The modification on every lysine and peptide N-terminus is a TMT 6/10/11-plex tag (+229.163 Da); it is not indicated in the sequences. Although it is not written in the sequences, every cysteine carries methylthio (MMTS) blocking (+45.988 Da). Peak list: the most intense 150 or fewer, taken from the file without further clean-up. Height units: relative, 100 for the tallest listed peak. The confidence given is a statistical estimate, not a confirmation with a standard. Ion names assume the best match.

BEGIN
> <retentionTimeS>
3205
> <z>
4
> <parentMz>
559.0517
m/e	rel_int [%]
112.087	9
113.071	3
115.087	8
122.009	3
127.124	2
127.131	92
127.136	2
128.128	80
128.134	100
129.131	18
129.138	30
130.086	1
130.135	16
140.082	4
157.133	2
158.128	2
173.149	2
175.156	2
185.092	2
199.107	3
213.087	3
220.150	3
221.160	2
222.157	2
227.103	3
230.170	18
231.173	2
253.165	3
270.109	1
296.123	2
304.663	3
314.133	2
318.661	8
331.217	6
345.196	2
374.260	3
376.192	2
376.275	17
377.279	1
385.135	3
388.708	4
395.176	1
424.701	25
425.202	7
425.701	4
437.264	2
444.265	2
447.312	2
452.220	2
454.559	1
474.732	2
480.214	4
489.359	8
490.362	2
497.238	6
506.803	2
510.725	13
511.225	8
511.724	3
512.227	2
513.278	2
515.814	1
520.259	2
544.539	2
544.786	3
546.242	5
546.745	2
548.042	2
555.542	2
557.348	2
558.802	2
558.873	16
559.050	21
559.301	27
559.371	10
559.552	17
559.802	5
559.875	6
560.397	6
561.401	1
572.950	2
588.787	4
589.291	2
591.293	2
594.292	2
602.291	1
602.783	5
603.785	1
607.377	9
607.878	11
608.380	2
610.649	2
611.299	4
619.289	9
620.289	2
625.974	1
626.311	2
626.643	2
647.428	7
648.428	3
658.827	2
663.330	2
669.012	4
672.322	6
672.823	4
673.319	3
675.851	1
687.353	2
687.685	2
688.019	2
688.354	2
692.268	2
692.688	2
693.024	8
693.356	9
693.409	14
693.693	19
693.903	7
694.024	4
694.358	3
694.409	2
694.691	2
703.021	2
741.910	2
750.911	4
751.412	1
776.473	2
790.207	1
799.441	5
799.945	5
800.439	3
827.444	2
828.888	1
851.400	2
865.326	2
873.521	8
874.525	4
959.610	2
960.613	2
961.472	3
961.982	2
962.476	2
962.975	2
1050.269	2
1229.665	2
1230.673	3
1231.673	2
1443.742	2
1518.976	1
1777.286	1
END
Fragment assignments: y1 +K (376.275), y2 +L (489.359), y4 +SA (647.428), y5 +E (776.473), y6 +P (873.521), y6²⁺ (437.264), y9²⁺ +ALR (607.377), y12²⁺ +DGD (750.911), y13²⁺ +P (799.441), b1 +T (331.217), b2 +C (480.214), b3²⁺ +R (318.661), b5²⁺ +PD (424.701), b7²⁺ +GD (510.725), b8²⁺ +A (546.242), b9²⁺ +L (602.783), y7-NH3²⁺ (506.803), y12-H2O²⁺ (741.910), b3-NH3 (619.289), b10-NH3²⁺ (672.322), b13-NH3²⁺ (828.888), a2 (452.220), parent⁴⁺ (559.050), int. PD-CO (185.092), int. PE-CO (199.107), int. PD (213.087), int. PE (227.103), int. PDG (270.109), int. PES-H2O (296.123), int. PES (314.133), int. PDGD (385.135), imm R-NH3 (112.087), tag ion (230.170), reporter ion (127.124), reporter ion (127.131), reporter ion (127.136), reporter ion (128.128), reporter ion (128.134), reporter ion (129.131), reporter ion (129.138), reporter ion (130.135), tag ion iso1 (231.173), y1 iso1 (377.279), b5²⁺ iso1 (425.202), b5²⁺ iso2 (425.701), y2 iso1 (490.362), b7²⁺ iso1 (511.225), b7²⁺ iso2 (511.724), b7²⁺ iso3 (512.227), b8²⁺ iso1 (546.745), parent⁴⁺ iso1 (559.301), parent⁴⁺ iso2 (559.552), parent⁴⁺ iso3 (559.802), y9²⁺ iso1 (607.878), y9²⁺ iso2 (608.380), b3-NH3 iso1 (620.289), y4 iso1 (648.428), b10-NH3²⁺ iso1 (672.823), b10-NH3²⁺ iso2 (673.319), y12²⁺ iso1 (751.412), y13²⁺ iso1 (799.945), y13²⁺ iso2 (800.439), y6 iso1 (874.525)
Ranked matches:
1. TCRPDGDALRPESALK - confident
Modified residues: only the fixed ones
Molecular formula: C88[13C]8H163N25[15N]2O29S2
Calculated monoisotopic mass: 2232.1761 Da
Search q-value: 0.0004
Protein: Fibulin-2 (FBLN2, A0A5F9CZH3)

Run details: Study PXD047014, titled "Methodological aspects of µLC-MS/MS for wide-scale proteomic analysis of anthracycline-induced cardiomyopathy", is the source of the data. The sample was taken from Oryctolagus cuniculus. Sample conditions: strain: New Zealand White; material: left ventricular myocardium; tmt channels: daunorubicin-treated and saline control, 3 animals each. The peptides come from proteins digested with trypsin. Peptides were fragmented with HCD and the spectra were recorded on Q Exactive.